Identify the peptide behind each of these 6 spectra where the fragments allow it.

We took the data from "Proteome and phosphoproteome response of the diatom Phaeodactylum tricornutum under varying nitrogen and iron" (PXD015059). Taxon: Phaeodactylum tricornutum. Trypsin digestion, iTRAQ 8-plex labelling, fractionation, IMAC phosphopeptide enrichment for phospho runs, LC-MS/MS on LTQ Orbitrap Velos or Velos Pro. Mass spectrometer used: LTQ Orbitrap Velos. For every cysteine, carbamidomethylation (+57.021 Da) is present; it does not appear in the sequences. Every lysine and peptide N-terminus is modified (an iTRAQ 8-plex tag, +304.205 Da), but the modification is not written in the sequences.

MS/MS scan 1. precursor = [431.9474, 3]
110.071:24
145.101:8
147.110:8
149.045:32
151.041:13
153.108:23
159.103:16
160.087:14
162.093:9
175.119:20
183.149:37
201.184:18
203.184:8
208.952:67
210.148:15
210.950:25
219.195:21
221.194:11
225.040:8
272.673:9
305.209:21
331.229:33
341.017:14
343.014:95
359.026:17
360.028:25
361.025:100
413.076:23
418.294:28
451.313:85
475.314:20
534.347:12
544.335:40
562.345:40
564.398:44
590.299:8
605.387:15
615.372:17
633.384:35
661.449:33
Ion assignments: 451.313 -> y1; 564.398 -> y2; 661.449 -> y3; 331.229 -> y3^2; 418.294 -> b1; 475.314 -> b2; 562.345 -> b3; 633.384 -> b4; 544.335 -> b3-H2O; 615.372 -> b4-H2O; 534.347 -> a3; 605.387 -> a4; 305.209 -> intact tag
Best hit: LGSAPLK
Confidence: 0.99
Alternative assignments: none found

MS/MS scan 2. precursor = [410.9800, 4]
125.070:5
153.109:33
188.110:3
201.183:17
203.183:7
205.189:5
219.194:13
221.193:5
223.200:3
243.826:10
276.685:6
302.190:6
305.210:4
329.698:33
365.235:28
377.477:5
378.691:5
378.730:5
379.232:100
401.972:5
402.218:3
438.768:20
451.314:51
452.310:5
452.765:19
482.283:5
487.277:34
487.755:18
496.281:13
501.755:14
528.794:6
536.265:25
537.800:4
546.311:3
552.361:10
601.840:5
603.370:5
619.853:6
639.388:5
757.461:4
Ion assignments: 451.314 -> y1; 552.361 -> y2; 276.685 -> y2^2; 639.388 -> y3; 378.691 -> b3^2; 501.755 -> b5^2; 329.698 -> b3-H3PO4^2; 757.461 -> b4-H3PO4; 379.232 -> b4-H3PO4^2; 452.765 -> b5-H3PO4^2; 496.281 -> b6-H3PO4^2; 536.265 -> b6-H2O^2; 305.210 -> intact tag; 452.310 -> y1 isotope
Best hit: RQS[+79.9663]VFSTK
Confidence: 0.99
Alternative assignments: none found

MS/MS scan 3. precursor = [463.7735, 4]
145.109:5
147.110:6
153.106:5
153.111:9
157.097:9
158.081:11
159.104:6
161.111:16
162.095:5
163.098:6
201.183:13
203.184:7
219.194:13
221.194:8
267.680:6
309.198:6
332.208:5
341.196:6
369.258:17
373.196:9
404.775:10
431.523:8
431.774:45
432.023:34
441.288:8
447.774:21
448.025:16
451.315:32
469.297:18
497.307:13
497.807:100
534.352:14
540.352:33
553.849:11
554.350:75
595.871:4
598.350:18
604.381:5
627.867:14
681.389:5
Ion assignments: 451.315 -> y1; 598.350 -> y2; 373.196 -> y3^2; 369.258 -> b1^2; 404.775 -> b2^2; 469.297 -> b3^2; 497.807 -> b4^2; 554.350 -> b5^2; 627.867 -> b6^2; 534.352 -> y2-CH4SO; 681.389 -> y3-CH4SO; 341.196 -> y3-CH4SO^2; 447.774 -> p-CH4SO^4; 448.025 -> p-CH4SO^4 isotope
Best hit: KAEGLM[+15.9949]M[+15.9949]K
Confidence: 0.99
Alternative assignments: none found

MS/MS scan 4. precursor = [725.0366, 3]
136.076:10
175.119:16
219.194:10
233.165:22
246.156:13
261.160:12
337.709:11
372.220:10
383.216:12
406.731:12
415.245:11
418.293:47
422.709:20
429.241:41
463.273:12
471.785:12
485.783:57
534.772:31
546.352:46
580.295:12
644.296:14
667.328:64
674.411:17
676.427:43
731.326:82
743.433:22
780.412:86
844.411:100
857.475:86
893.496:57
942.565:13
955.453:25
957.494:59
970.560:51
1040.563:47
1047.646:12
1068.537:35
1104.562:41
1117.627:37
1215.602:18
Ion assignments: 175.119 -> y1; 246.156 -> y2; 383.216 -> y3; 644.296 -> y5; 731.326 -> y6; 844.411 -> y7; 422.709 -> y7^2; 957.494 -> y8; 1104.562 -> y9; 418.293 -> b1; 546.352 -> b2; 674.411 -> b3; 955.453 -> b5; 1068.537 -> b6; 1215.602 -> b7; 580.295 -> y5-CH4SO; 667.328 -> y6-CH4SO; 780.412 -> y7-CH4SO; 893.496 -> y8-CH4SO; 1040.563 -> y9-CH4SO; 743.433 -> b4-H3PO4; 857.475 -> b5-H3PO4; 970.560 -> b6-H3PO4; 1117.627 -> b7-H3PO4; 233.165 -> internal LF-CO; 261.160 -> internal LF
Best hit: LQQS[+79.9663]NLFILSNM[+15.9949]HAR with an M+1 precursor
Confidence: 0.99
Alternative assignments: none found

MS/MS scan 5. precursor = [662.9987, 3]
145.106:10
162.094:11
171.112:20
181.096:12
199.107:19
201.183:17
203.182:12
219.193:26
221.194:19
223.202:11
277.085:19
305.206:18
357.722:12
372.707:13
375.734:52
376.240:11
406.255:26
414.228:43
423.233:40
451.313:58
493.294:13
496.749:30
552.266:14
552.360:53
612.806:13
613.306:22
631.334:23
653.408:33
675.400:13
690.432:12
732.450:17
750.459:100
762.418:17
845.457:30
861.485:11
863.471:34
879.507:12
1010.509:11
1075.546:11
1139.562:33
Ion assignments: 451.313 -> y1; 552.360 -> y2; 653.408 -> y3; 750.459 -> y4; 375.734 -> y4^2; 879.507 -> y5; 406.255 -> b1; 493.294 -> b2; 732.450 -> y4-H2O; 861.485 -> y5-H2O; 675.400 -> b4-H3PO4; 762.418 -> b5-H3PO4; 863.471 -> b6-H3PO4; 1010.509 -> b7-H3PO4; 1139.562 -> b8-H3PO4; 171.112 -> internal PT-CO; 181.096 -> internal PT-H2O; 199.107 -> internal PT; 277.085 -> internal M[+15.9949]E; 305.206 -> intact tag; 376.240 -> y4^2 isotope
Best hit: TSLS[+79.9663]STM[+15.9949]EPTTK
Confidence: 0.70
Alternative assignments: TSLSS[+79.9663]TM[+15.9949]EPTTK, 0.20; TS[+79.9663]LSSTM[+15.9949]EPTTK, 0.05

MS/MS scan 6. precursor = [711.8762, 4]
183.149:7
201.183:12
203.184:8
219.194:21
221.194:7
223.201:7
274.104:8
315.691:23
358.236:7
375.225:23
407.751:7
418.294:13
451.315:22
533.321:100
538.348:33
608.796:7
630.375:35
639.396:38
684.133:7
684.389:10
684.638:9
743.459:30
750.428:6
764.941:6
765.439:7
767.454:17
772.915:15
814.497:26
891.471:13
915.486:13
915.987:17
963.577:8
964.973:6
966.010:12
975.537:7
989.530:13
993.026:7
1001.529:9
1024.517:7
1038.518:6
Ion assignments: none made
Best hit: no peptide assigned